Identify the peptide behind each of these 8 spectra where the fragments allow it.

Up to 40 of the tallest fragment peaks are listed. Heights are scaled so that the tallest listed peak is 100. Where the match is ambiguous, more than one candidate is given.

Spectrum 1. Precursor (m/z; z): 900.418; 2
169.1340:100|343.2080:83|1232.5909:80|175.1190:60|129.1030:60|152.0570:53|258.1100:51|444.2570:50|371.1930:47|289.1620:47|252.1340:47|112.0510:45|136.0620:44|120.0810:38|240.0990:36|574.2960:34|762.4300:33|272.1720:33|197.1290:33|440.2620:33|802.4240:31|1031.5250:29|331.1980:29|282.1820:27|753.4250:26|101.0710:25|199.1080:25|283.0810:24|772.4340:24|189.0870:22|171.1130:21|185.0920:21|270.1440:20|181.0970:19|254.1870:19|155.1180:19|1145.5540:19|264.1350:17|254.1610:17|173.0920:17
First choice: TSS(+79.97)LVSNGSDNTITPAR, probable, 85%
Marked peaks: 175.1190 y1, 343.2080 y3, 444.2570 y4, 772.4340 y7, 1031.5250 y10, 1145.5540 y11, 1232.5909 y12, 189.0870 b2, 258.1100 b3-H3PO4, 371.1930 b4-H3PO4, 252.1340 internal-TPA-H2O, 270.1440 internal-TPA

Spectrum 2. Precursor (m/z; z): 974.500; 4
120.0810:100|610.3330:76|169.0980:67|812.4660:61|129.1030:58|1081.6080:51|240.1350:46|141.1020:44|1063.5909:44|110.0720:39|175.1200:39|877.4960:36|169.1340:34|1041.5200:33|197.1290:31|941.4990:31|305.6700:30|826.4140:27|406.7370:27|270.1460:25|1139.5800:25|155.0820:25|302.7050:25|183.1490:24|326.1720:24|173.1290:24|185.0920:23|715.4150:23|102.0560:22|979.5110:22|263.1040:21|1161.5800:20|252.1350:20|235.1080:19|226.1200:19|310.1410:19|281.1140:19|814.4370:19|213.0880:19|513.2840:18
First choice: VDLFVHDPSEPAISHAPTPAPVIETIPAT(+79.97)PPASSVVR, unlikely, 35%; VDLFVHDPSEPAISHAPTPAPVIET(+79.97)IPATPPASSVVR, unlikely, 15%
The fragments leave the site open.
Marked peaks (best match): 175.1200 y1, 715.4150 y7, 812.4660 y8, 406.7370 y8^2, 1161.5800 y11, 826.4140 b7, 1041.5200 b20^2, 1139.5800 b22^2, 1063.5909 y11-H3PO4, 252.1350 internal-APT-H2O, 270.1460 internal-APT, 102.0560 immonium E, 110.0720 immonium H, 120.0810 immonium F

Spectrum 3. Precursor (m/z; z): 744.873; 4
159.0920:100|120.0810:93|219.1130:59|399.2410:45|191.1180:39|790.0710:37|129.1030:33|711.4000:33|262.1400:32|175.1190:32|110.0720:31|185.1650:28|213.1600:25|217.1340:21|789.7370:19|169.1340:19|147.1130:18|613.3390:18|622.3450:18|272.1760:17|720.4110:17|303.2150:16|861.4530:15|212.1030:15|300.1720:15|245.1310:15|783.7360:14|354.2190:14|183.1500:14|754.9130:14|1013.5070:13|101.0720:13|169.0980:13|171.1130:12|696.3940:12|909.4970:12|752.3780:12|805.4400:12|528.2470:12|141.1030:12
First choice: VLWLPPFGEETTS(+79.97)PVAATPIRPSTSSR, possible, 45%; VLWLPPFGEETTSPVAAT(+79.97)PIRPSTSSR, unlikely, 20%; VLWLPPFGEETTSPVAATPIRPS(+79.97)TSSR, unlikely, 5%; VLWLPPFGEETTSPVAATPIRPSTS(+79.97)SR, unlikely, 5%
The fragments leave the site open.
Marked peaks (best match): 175.1190 y1, 622.3450 y12^2, 720.4110 y14^2, 213.1600 b2, 399.2410 b3, 613.3390 y12-H2O^2, 711.4000 y14-H2O^2, 754.9130 y15-H3PO4^2, 805.4400 y16-H3PO4^2, 1013.5070 y20-H3PO4^2, 185.1650 a2, 171.1130 internal-VA, 217.1340 internal-PF-CO, 245.1310 internal-PF, 272.1760 internal-LW-CO, 300.1720 internal-LW, 528.2470 internal-PPFGE, 120.0810 immonium F, 159.0920 immonium W

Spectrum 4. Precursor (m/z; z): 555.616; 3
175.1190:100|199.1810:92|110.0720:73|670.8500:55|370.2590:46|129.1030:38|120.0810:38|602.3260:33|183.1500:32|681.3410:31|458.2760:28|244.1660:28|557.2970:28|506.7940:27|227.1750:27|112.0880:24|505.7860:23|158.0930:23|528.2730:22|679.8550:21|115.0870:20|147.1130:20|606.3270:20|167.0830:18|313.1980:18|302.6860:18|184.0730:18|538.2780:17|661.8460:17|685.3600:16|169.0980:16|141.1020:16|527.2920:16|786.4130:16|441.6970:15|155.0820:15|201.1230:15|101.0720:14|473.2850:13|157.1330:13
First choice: LIEVTSPRS(+79.97)PSTAAR, possible, 50%; LIEVTS(+79.97)PRSPSTAAR, unlikely, 20%; LIEVT(+79.97)SPRSPSTAAR, unlikely, 15%
The fragments leave the site open.
Marked peaks (best match): 175.1190 y1, 602.3260 y6, 227.1750 b2, 158.0930 y1-NH3, 606.3270 y12-H3PO4^2, 670.8500 y13-H3PO4^2, 199.1810 a2, 112.0880 immonium R-NH3

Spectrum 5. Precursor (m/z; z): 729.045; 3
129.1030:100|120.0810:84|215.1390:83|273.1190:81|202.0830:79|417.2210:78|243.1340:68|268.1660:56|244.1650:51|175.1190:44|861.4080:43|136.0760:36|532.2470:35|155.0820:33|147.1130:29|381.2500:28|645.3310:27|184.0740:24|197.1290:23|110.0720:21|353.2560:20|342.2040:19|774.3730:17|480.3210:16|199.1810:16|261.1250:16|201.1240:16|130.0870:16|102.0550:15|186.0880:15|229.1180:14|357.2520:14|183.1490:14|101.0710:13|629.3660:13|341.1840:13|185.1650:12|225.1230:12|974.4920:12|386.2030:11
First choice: EIVPGLIVGGM(+15.99)ELSEIDGANR, probable, 90%
Marked peaks: 175.1190 y1, 417.2210 y4, 532.2470 y5, 645.3310 y6, 774.3730 y7, 861.4080 y8, 974.4920 y9, 243.1340 b2, 342.2040 b3, 225.1230 b2-H2O, 102.0550 a1, 215.1390 a2, 268.1660 internal-PGL, 381.2500 internal-PGLI, 480.3210 internal-PGLIV

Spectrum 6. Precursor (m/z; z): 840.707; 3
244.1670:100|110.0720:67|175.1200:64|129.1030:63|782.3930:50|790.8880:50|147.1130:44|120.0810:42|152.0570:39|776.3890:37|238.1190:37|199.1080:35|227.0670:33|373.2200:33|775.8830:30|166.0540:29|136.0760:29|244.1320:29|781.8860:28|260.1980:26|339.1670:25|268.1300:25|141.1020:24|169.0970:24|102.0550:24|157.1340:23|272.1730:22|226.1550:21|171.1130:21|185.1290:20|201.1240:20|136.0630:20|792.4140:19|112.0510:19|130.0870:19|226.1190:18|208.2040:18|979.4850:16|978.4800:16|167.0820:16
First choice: TPSAPAPAQHNELS(+79.97)PS(+79.97)ATVEDLK, unlikely, 25%; TPSAPAPAQHNELS(+79.97)PSAT(+79.97)VEDLK, unlikely, 15%; TPS(+79.97)APAPAQHNELS(+79.97)PSATVEDLK, unlikely, 10%
The fragments leave the site open.
Marked peaks (best match): 147.1130 y1, 260.1980 y2, 199.1080 b2, 129.1030 y1-H2O, 130.0870 y1-NH3, 268.1300 b3-H2O, 339.1670 b4-H2O, 171.1130 a2, 102.0550 immonium E, 110.0720 immonium H

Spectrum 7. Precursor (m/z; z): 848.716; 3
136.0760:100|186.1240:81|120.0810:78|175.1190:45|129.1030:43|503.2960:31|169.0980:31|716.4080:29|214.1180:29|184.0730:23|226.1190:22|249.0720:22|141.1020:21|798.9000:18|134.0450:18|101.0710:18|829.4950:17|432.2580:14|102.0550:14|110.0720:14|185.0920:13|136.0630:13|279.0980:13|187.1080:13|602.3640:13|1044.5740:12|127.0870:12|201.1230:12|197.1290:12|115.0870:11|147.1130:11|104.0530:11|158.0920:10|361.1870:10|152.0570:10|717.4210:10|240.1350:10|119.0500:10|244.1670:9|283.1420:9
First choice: NVFSSNHGGNSMS(+79.97)TGSALNVAGSIR, unlikely, 20%; NVFSSNHGGNS(+79.97)MSTGSALNVAGSIR, unlikely, 20%; NVFSS(+79.97)NHGGNSMSTGSALNVAGSIR, unlikely, 15%; NVFS(+79.97)SNHGGNSMSTGSALNVAGSIR, unlikely, 15%
The fragments leave the site open.
Marked peaks (best match): 175.1190 y1, 432.2580 y4, 503.2960 y5, 602.3640 y6, 716.4080 y7, 829.4950 y8, 1044.5740 y11, 214.1180 b2, 361.1870 b3, 158.0920 y1-NH3, 186.1240 a2, 201.1230 internal-SI, 104.0530 immonium M, 110.0720 immonium H, 120.0810 immonium F

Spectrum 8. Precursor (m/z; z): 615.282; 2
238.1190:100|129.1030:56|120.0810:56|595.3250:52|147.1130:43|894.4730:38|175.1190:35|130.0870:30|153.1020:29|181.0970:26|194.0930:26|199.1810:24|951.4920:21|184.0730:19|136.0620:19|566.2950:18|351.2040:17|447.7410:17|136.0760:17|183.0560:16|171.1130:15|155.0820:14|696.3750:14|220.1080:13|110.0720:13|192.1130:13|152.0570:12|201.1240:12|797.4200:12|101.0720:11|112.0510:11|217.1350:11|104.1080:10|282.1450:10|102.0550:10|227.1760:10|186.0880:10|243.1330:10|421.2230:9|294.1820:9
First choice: T(+79.97)PGPTTPFGFK, confident, 99%
Marked peaks: 147.1130 y1, 294.1820 y2, 351.2040 y3, 595.3250 y5, 696.3750 y6, 797.4200 y7, 894.4730 y8, 447.7410 y8^2, 951.4920 y9, 129.1030 y1-H2O, 130.0870 y1-NH3, 181.0970 b2-H3PO4, 238.1190 b3-H3PO4, 566.2950 precursor-H3PO4^2, 155.0820 internal-PG, 120.0810 immonium F

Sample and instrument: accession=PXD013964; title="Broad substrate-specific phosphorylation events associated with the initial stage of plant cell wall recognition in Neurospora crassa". The sample analysed here came from Neurospora crassa. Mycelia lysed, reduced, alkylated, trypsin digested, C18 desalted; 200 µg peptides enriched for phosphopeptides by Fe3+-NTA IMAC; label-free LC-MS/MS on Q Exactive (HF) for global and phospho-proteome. enzyme=trypsin.